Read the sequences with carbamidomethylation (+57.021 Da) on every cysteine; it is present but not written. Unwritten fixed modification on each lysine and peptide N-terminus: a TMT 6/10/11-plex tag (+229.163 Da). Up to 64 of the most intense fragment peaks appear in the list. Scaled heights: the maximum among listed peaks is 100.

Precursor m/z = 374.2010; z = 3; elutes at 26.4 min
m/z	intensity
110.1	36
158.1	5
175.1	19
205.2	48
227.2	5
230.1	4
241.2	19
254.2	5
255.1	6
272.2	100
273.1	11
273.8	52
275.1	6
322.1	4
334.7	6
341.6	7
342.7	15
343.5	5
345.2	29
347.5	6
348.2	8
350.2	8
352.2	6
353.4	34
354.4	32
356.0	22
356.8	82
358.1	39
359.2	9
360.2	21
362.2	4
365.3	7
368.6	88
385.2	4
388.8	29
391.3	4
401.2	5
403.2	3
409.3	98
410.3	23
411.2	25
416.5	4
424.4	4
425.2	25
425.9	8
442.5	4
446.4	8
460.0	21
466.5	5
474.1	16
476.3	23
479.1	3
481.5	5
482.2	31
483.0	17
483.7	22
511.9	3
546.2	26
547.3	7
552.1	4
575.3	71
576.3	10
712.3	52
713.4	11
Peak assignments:
m/z 175.1: y1
m/z 272.2: y2
m/z 409.3: y3
m/z 205.2: y3²⁺
m/z 546.2: y4
m/z 273.8: y4²⁺
m/z 388.8: y6²⁺
m/z 345.2: b1
m/z 476.3: b2
m/z 575.3: b3
m/z 712.3: b4
m/z 356.8: b4²⁺
m/z 425.2: b5²⁺
m/z 474.1: b6²⁺
m/z 158.1: y1-NH3
m/z 254.2: y2-H2O
m/z 368.6: precursor-H2O³⁺
m/z 110.1: H immonium
m/z 410.3: y3 M+1
m/z 576.3: b3 M+1
m/z 713.4: b4 M+1
Best candidate: DMVHHPR
Chance of being right: 99%
Could also be: none
Modifications: only the fixed ones | Elemental formula: C45[13C]4H78N15[15N]O12S | Intensity explained: 64% | Bonds covered: 6 of 6 | From protein: Mitogen-activated protein kinase (PAPYR_8005, A0ABQ8UBN5) | Location: 347-353 | Species: Paratrimastix pyriformis | Neutral mass: 1119.581 Da | Order taken from the database: none

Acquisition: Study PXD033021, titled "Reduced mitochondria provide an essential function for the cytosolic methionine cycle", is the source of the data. Species of origin: Paratrimastix pyriformis. Sample details: material: cells; tmt channels: differential centrifugation subcellular fractions (LOPIT). Digestion: trypsin. Data were collected with CID fragmentation on Orbitrap Fusion. MS2 resolution: low (0.5 m/z tolerance).